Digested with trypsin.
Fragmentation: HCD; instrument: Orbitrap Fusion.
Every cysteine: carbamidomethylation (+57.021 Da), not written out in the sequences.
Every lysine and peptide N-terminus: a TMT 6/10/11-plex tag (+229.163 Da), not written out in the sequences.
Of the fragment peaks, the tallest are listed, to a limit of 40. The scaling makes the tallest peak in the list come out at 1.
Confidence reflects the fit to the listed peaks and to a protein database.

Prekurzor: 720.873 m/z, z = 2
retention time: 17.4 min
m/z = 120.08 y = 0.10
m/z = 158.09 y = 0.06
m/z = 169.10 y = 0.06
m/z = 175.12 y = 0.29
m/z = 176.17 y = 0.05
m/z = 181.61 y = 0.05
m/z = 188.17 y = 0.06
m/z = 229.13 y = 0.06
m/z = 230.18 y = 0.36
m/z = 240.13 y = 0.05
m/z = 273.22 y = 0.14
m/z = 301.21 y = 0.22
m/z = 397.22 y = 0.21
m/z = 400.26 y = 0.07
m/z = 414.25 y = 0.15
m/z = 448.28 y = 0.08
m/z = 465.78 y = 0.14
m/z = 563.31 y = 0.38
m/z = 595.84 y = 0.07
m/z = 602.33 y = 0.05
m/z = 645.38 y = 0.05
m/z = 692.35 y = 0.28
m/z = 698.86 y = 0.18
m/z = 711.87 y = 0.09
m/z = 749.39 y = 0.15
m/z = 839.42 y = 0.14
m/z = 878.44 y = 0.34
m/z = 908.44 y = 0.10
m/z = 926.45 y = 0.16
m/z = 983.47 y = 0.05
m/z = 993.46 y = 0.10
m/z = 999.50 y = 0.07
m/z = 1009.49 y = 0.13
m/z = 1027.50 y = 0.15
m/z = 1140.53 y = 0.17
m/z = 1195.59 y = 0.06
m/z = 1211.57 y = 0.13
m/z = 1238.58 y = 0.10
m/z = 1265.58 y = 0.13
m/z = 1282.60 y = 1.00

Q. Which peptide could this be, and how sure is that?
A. AFDEFSTPAAR (prob. 99%)

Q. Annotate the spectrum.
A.
b3: 563.31
y8: 878.44
y1: 175.12
b4: 692.35
y4-NH3: 397.22
y10: 1140.53
b6: 926.45
y7: 749.39
y4: 414.25
b7: 1027.50
b5: 839.42
b7-H2O: 1009.49
immonium F: 120.08
b6-H2O: 908.44
y9: 993.46
precursor-H2O 2+: 711.87
b2: 448.28
a7: 999.50
PA internal: 169.10
b9: 1195.59
y1-NH3: 158.09
y2-NH3: 229.13
y6: 602.33
PAA internal: 240.13

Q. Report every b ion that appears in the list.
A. b2, b3, b4, b5, b6, b7 and b9.

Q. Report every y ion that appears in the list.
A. y1, y4, y6, y7, y8, y9 and y10.